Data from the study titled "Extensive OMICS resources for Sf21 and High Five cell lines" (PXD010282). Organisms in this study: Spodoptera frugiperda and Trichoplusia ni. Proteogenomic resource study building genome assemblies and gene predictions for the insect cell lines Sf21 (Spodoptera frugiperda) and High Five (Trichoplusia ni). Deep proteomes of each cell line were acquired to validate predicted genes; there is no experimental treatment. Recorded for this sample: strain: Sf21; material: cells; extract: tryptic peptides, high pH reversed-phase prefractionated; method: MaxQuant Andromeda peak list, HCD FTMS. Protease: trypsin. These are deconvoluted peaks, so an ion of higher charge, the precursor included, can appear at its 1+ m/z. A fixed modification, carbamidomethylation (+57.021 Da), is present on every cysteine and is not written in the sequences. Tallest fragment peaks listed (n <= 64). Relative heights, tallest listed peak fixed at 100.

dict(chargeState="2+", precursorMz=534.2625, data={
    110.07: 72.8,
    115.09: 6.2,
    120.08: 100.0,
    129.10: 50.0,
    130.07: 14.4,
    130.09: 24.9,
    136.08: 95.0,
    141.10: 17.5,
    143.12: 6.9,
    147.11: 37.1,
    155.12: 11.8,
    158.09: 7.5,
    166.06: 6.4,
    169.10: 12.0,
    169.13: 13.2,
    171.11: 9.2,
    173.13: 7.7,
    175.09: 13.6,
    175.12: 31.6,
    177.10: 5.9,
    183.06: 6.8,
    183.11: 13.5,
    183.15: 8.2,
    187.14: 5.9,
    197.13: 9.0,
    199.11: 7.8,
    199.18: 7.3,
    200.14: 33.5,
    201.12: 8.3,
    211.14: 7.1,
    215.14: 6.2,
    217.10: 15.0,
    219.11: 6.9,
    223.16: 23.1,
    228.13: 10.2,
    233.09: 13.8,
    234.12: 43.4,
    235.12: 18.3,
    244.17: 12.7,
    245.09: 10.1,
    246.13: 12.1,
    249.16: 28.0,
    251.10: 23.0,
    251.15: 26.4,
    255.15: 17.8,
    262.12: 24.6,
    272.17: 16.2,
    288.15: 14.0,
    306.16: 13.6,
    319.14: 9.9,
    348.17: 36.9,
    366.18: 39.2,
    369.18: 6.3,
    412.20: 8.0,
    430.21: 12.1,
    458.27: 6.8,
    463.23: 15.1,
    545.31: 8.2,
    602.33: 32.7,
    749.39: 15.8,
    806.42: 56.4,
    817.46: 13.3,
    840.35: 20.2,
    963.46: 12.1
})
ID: NFGFGSSVPR
Confidence: 0.90
Modifications: none
Precursor mass error: -8.6 ppm
Bond coverage: 7 of 9
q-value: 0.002
Measured neutral mass: 1066.510 Da
What each peak is:
  175.12 y1
  272.17 y2
  458.27 y4
  545.31 y5
  602.33 y6
  749.39 y7
  806.42 y8
  262.12 b2
  319.14 b3
  158.09 y1-NH3
  255.15 y2-NH3
  245.09 b2-NH3
  234.12 a2
  120.08 imm. F